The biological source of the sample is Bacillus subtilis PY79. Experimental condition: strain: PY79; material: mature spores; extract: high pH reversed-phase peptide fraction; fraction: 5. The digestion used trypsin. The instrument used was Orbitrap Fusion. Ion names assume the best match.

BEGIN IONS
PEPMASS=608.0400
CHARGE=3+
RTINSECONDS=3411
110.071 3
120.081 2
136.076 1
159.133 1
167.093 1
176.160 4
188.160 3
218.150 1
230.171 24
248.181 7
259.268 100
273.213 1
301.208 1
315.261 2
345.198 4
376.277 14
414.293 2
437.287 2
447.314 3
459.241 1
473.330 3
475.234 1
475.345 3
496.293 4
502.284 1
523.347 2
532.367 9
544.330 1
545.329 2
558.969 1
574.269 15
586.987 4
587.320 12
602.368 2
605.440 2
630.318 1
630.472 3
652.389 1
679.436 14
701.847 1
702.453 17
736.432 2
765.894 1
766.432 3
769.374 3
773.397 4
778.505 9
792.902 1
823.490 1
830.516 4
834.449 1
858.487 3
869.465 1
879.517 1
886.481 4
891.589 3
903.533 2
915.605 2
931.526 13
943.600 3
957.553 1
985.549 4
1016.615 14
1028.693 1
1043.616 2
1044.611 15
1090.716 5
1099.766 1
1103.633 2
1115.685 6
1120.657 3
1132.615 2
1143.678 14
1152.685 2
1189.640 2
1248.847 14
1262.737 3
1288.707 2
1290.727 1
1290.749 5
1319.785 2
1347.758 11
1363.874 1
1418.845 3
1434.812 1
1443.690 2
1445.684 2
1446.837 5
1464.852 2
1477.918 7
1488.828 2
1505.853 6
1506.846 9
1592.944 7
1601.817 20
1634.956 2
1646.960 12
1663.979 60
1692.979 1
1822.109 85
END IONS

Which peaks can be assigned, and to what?
y1 +K(tmt) (376.28); y2 +V (475.35); y3 +G (532.37); y4 +F (679.44); y5 +V (778.51); y6 +I (891.59); y7 +K(tmt) (1248.85); y8 +D (1363.87); y9 +N (1477.92); b1 +(tmt)-D (345.20); b2 +N (459.24); b3 +D (574.27); b4 +K(tmt) (931.53); b5 +I (1044.61); b6 +V (1143.68); b7 +F (1290.75); b9 +GV (1446.84); a4 (903.53); a5 (1016.62); a6 (1115.69); a9 (1418.85); prec-NH3+++ (602.37); prec (1822.11); imm F (120.08); tag ion (230.17)

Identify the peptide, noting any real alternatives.
(tmt)-DNDK(tmt)IVFGVK(tmt)
Probability: 0.99
Alternative assignments: -

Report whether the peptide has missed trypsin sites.
1 altogether: after K4.